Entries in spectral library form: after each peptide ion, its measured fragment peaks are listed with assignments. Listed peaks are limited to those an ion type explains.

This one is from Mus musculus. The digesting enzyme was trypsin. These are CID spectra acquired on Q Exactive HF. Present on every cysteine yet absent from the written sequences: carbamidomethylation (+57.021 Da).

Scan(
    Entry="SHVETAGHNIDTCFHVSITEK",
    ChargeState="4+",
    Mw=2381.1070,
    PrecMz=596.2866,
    mz_array=np.array([225.0991,377.2007,410.1928,453.2089,546.2131,554.2516,574.5266,577.3198,581.2754,676.3878,682.3159,776.3482,813.4522,933.4190,960.5074,1262.5674,1563.7659,1739.8181,2140.9758,2158.0178,2382.1199]),
    intensity_array=np.array([26.9,17.7,10.1,18.6,9.2,18.5,11.1,45.8,21.6,49.1,52.0,14.7,17.7,30.7,11.1,10.9,24.0,9.3,17.1,46.3,100.0]),
    assignment=["b2+","y3+","b8++","b4+","internal TCFH","b5+","y20++++","y5+","b11++","y6+","b7+","b14-H2O++","y7+","b9+","y8+","b12+","y13+","y15-H2O+","y19-NH3+","y19+","prec+"]
)
Confidence in the match: 99%

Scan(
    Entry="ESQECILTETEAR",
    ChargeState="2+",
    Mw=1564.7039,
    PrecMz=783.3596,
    mz_array=np.array([327.1326,375.1971,456.1668,474.1800,476.2444,538.2564,605.2906,616.2087,634.2094,666.3170,706.3361,729.2869,801.4057,819.4178,932.5056,1092.5364,1221.5890,1349.6315]),
    intensity_array=np.array([15.4,29.5,18.6,14.8,25.6,7.6,40.1,11.8,17.5,8.3,96.2,6.5,6.7,100.0,59.7,23.8,7.5,17.1]),
    assignment=["b3-H2O+","y3+","b4-H2O+","b4+","y4+","y9-NH3++","y5+","b5-H2O+","b5+","y11-H2O++","y6+","b6-H2O+","y7-H2O+","y7+","y8+","y9+","y10+","y11+"]
)
Confidence in the match: 99%